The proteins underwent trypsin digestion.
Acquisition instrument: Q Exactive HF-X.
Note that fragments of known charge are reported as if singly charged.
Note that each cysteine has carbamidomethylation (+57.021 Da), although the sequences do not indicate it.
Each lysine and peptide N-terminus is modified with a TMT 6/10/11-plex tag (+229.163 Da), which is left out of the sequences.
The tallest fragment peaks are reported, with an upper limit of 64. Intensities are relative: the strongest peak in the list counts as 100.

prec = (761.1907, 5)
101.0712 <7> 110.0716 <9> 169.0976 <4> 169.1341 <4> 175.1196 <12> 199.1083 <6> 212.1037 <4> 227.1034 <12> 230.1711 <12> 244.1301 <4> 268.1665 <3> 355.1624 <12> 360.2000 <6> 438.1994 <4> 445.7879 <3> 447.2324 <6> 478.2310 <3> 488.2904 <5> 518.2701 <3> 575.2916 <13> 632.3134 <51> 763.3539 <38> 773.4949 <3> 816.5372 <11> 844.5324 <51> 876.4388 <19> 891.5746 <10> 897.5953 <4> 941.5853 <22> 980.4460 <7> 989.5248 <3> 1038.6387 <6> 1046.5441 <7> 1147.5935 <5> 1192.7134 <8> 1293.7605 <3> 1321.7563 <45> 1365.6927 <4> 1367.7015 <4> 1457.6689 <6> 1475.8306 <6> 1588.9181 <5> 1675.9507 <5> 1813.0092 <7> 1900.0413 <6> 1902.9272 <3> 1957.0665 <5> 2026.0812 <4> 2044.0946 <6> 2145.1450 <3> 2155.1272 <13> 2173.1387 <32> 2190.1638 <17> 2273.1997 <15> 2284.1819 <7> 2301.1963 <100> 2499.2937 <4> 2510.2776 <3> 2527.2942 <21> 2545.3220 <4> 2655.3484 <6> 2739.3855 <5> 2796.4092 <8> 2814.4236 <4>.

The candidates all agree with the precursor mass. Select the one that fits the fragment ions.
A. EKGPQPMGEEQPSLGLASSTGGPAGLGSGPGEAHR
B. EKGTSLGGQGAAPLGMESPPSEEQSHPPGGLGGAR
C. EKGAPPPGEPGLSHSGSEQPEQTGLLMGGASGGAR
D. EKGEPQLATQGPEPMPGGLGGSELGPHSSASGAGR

Choice C, EKGAPPPGEPGLSHSGSEQPEQTGLLMGGASGGAR. b and y ions matched: 2 for A, 3 for B, 28 for C and 5 for D.

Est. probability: 99%
Peaks accounted for: y1 175.1196; y4 360.2000; y5 447.2324; y6 518.2701; y7 575.2916; y8 632.3134; y9 763.3539; y10 876.4388; y11 989.5248; y12 1046.5441; y13 1147.5935; b3 773.4949; b4 844.5324; b5 941.5853; b6 1038.6387; b8 1192.7134; b9 1321.7563; b11 1475.8306; b12 1588.9181; b13 1675.9507; b14 1813.0092; b15 1900.0413; b16 1957.0665; b17 2044.0946; b18 2173.1387; b19 2301.1963; b21 2527.2942; b22 2655.3484; b17-H2O 2026.0812; b18-H2O 2155.1272; b19-NH3 2284.1819; b21-NH3 2510.2776; b23-NH3 2739.3855; b24-NH3 2796.4092; a4 816.5372; a9 1293.7605; a18 2145.1450; a19 2273.1997; a21 2499.2937; internal AP 169.0976; internal EP-CO 199.1083; internal EP 227.1034; internal PGL 268.1665; internal EQP 355.1624; internal PGEPG 438.1994; internal PPPGE 478.2310; immonium Q 101.0712; immonium H 110.0716; tag ion 230.1711